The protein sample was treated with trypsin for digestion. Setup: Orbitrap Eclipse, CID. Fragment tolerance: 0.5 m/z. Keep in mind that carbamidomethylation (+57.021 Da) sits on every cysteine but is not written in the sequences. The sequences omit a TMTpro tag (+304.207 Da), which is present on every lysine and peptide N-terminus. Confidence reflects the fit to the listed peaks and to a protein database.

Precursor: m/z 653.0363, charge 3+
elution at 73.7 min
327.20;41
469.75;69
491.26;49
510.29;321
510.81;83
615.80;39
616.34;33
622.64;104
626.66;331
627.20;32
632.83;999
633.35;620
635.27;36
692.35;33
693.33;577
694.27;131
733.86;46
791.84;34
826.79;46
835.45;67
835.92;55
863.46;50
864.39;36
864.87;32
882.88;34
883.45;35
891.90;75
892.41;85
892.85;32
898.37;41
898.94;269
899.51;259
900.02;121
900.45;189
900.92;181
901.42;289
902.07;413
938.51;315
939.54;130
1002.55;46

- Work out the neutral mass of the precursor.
  Take the m/z, subtract 1.00728, multiply what remains by 3, and you get 1956.087 Da.

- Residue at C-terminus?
  Arginine, symbol R.

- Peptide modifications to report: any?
  The answer is no.

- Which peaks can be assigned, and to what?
    938.51 y9
  469.75 y9^2+
  632.83 y12^2+
  733.86 y14^2+
  491.26 b1
  693.33 b3
  863.46 b5
  510.29 b6^2+
  791.84 b12^2+
  892.41 b14^2+
  1002.55 b6-17
  694.27 b3 13C
  864.39 b5 13C
  939.54 y9 13C

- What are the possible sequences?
  WSDLGRPPLNAASLR
P(correct): 99%

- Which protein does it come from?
  biotin--[biotin carboxyl-carrier protein] ligase (KY5_5063, A0A291QEE3), residues 11 to 25.

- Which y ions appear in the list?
  y9, y12 and y14.